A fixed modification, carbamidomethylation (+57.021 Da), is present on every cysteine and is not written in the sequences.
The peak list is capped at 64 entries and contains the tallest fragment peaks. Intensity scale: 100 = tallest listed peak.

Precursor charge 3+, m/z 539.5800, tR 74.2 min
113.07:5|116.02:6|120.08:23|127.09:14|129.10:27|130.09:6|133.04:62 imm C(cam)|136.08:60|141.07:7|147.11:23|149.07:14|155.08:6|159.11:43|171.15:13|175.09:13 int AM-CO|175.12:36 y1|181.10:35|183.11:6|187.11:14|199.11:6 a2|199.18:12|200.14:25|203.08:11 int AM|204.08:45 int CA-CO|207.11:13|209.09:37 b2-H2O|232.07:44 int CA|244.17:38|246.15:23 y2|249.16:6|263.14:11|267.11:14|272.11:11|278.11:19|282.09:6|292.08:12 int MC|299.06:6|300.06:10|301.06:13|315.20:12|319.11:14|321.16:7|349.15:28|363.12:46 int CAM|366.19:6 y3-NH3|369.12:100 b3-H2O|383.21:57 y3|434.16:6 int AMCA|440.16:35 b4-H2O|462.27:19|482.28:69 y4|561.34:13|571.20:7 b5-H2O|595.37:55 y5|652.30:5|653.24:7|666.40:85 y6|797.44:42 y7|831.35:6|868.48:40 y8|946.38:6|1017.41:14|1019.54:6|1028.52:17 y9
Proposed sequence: EPCAMCAMALVHAR
Certainty: 99%
Modified residues: only the fixed ones | Formula: C65H109N21O19S4 | Calculated monoisotopic mass: 1615.7091 Da | Mass error: +5.6 ppm | Share of listed intensity explained: 58% | Organism: Homo sapiens | Measured neutral mass: 1615.718 Da | Stretches of unproven order: E1-M5

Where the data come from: In terms of species, the sample is from Homo sapiens. Sample details: material: cultured cells; fraction: HILIC fraction 12. Proteolysis was carried out with trypsin. Fragmentation method: HCD.